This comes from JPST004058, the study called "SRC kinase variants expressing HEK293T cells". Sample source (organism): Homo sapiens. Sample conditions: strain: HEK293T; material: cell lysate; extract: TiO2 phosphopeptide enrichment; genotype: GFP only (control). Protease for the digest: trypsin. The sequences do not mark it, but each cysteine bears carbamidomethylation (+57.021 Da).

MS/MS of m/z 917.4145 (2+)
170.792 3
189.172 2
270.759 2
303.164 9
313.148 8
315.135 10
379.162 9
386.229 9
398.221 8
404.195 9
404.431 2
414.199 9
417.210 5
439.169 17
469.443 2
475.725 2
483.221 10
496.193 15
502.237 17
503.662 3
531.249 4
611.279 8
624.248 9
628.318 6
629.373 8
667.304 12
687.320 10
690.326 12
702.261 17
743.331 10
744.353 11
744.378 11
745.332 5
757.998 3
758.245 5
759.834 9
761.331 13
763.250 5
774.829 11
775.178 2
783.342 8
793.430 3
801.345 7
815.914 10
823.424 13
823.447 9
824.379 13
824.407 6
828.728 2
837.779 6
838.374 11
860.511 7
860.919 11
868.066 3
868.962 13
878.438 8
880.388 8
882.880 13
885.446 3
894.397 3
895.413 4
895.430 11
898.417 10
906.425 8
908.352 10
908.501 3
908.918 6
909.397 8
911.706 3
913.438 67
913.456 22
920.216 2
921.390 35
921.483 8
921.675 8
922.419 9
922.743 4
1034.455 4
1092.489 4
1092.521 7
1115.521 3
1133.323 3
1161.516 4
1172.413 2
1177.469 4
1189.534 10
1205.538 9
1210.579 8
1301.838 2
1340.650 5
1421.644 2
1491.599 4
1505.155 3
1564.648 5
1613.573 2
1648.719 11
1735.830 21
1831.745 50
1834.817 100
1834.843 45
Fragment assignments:
  315.135 b3
  398.221 y4-H3PO4
  414.199 b4
  439.169 y3
  483.221 b5-H2O
  496.193 y4
  611.279 b6-H2O
  624.248 y5
  667.304 y12²⁺
  743.331 b7
  783.342 b8-NH3
  824.379 y15²⁺
  880.388 y16-NH3²⁺
  885.446 a9
  895.430 b9-H2O
  913.438 b9
  921.390 y8
  1034.455 y9
  1205.538 y11
  1210.579 b12
Possible identities:
  GEQVSQNGLPAEQGS[Phospho]PR	99%
Elemental formula: C71H117N24O31P; Calculated monoisotopic mass: 1832.8054 Da; Error: +4.9 ppm; Matched intensity: 27%; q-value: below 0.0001; Protein's organism: Homo sapiens